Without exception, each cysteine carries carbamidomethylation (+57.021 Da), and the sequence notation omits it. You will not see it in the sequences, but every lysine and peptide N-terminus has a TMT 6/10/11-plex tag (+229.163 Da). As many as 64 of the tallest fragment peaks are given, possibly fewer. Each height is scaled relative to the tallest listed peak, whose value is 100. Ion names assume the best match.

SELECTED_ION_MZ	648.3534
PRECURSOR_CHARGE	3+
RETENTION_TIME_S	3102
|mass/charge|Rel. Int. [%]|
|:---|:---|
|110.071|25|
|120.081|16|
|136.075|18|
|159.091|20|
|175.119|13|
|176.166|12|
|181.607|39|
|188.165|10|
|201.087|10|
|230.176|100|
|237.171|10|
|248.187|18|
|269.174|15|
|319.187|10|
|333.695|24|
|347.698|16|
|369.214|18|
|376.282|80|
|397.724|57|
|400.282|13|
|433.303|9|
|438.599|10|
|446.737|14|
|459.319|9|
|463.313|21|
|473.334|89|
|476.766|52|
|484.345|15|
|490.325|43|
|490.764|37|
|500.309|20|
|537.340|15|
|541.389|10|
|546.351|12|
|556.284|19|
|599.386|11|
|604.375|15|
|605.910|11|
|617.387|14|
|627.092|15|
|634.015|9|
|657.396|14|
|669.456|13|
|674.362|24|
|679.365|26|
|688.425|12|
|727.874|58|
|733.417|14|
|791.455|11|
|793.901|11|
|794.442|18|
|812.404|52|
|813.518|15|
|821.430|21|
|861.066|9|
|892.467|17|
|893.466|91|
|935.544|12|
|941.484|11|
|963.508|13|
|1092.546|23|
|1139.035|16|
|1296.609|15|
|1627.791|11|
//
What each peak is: 376.282 (y1), 473.334 (y2), 237.171 (y2^2+), 604.375 (y3), 733.417 (y4), 400.282 (b2), 537.340 (b3), 269.174 (b3^2+), 333.695 (b4^2+), 369.214 (b5^2+), 794.442 (b6), 397.724 (b6^2+), 490.764 (b7^2+), 556.284 (b8^2+), 110.071 (immonium H), 159.091 (immonium W)
Shortlist: {"GLHEAGWMVEMPK": "99%"}
Monoisotopic mass: 1942.0211 Da
Error: +8.9 ppm
Explained intensity: 32%
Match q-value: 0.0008
Species: Escherichia coli
Order taken from the database: G1-L2

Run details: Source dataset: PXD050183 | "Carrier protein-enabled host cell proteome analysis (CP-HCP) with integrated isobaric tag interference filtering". The biological material was derived from Escherichia coli. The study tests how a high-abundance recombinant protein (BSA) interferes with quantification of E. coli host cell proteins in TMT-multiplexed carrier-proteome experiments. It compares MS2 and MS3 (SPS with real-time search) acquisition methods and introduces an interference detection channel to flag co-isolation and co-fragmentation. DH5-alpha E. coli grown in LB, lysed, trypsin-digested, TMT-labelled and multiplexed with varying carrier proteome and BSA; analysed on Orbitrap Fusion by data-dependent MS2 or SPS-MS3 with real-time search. Sample details: strain: DH5-alpha; material: cell lysate digest; medium: LB broth. Proteins were subjected to digestion with trypsin. The fragmentation method was HCD, and the measurements were made on Orbitrap Fusion.